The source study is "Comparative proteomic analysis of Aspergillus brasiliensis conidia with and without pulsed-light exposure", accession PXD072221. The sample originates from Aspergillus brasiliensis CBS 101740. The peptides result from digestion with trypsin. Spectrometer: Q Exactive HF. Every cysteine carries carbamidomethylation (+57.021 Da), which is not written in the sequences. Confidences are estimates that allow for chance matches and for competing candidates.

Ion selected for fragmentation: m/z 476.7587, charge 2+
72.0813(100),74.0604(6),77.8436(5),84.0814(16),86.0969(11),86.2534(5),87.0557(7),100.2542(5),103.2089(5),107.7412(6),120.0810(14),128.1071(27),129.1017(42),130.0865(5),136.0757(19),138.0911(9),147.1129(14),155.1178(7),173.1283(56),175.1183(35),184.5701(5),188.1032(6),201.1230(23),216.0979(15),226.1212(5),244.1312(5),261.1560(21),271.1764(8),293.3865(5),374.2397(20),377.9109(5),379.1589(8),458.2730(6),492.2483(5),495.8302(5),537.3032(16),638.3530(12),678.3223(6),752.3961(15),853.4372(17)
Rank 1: VTNTYLNK [99%]
Chemical formula: C42H69N11O14
Theoretical neutral mass: 951.5025 Da
Precursor error: +0.3 ppm
Share of listed intensity explained: 73%
Fragment annotation:
  72.0813 imm. V
  173.1283 a2
  129.1017 y1-H2O
  201.1230 b2
  261.1560 y2
  374.2397 y3
  136.0757 imm. Y
  853.4372 y7
  537.3032 y4
  84.0814 imm. K-NH3
  752.3961 y6
  216.0979 int. TN
  147.1129 y1
  638.3530 y5
  86.0969 imm. L/I
  379.1589 int. NTY
  87.0557 imm. N
  188.1032 int. TN-CO
  74.0604 imm. T
  492.2483 int. NTYL
  130.0865 y1-NH3
  244.1312 y2-NH3